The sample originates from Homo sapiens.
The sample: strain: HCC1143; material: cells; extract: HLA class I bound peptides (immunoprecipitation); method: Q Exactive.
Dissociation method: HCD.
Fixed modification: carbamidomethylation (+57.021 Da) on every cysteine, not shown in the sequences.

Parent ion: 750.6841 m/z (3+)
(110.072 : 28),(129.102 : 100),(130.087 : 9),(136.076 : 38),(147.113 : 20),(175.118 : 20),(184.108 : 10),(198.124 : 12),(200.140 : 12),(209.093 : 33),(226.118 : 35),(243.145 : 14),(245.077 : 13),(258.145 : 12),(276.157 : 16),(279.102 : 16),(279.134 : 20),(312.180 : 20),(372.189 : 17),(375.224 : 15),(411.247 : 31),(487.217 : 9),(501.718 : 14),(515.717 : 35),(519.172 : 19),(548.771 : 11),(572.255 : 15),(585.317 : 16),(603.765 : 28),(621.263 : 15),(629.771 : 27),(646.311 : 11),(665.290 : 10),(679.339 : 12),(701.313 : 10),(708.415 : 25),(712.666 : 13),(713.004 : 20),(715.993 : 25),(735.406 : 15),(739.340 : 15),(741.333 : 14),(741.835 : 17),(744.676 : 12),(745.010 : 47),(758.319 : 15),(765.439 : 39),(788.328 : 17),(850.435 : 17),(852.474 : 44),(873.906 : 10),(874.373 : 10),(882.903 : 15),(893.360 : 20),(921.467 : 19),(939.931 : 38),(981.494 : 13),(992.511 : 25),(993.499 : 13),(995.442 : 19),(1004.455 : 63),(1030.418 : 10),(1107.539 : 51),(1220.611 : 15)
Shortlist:
#1 NKEDQYDHLDAADMTKVEK [99%]
Monoisotopic mass: 2249.0270 Da
Mass error: +1.5 ppm
Protein match: Heat shock 70 kDa protein 4 (HSPA4, P34932)
Protein positions: 718-736
Observed mass: 2249.030 Da
Order taken from the database: Q5-D7, M14-T15
Fragment matches:
(110.072 : 28) imm(H),(129.102 : 100) y_1-H2O+,(130.087 : 9) y_1-NH3+,(136.076 : 38) imm(Y),(147.113 : 20) y_1+,(175.118 : 20) ?,(184.108 : 10) ?,(198.124 : 12) ?,(200.140 : 12) ?,(209.093 : 33) ?,(226.118 : 35) b_2-NH3+,(243.145 : 14) b_2+,(245.077 : 13) int(ED),(258.145 : 12) y_2-H2O+,(276.157 : 16) y_2+,(279.102 : 16) ?,(279.134 : 20) ?,(312.180 : 20) ?,(372.189 : 17) b_3+,(375.224 : 15) y_3+,(411.247 : 31) ?,(487.217 : 9) b_4+,(501.718 : 14) ?,(515.717 : 35) b_8++,(519.172 : 19) ?,(548.771 : 11) ?,(572.255 : 15) b_9++,(585.317 : 16) ?,(603.765 : 28) ?,(621.263 : 15) b_10-NH3++,(629.771 : 27) b_10++,(646.311 : 11) ?,(665.290 : 10) b_11++,(679.339 : 12) y_12++,(701.313 : 10) ?,(708.415 : 25) ?,(712.666 : 13) y_18+++,(713.004 : 20) y_18+++ 13C,(715.993 : 25) ?,(735.406 : 15) y_6+,(739.340 : 15) ?,(741.333 : 14) ?,(741.835 : 17) ?,(744.676 : 12) parent-H2O+++,(745.010 : 47) parent-NH3+++,(758.319 : 15) b_13++,(765.439 : 39) ?,(788.328 : 17) ?,(850.435 : 17) y_7+,(852.474 : 44) ?,(873.906 : 10) y_15-NH3++,(874.373 : 10) b_15++,(882.903 : 15) ?,(893.360 : 20) b_7+,(921.467 : 19) y_8+,(939.931 : 38) y_16++,(981.494 : 13) ?,(992.511 : 25) y_9+,(993.499 : 13) ?,(995.442 : 19) y_17-H2O++,(1004.455 : 63) y_17++,(1030.418 : 10) b_8+,(1107.539 : 51) y_10+,(1220.611 : 15) y_11+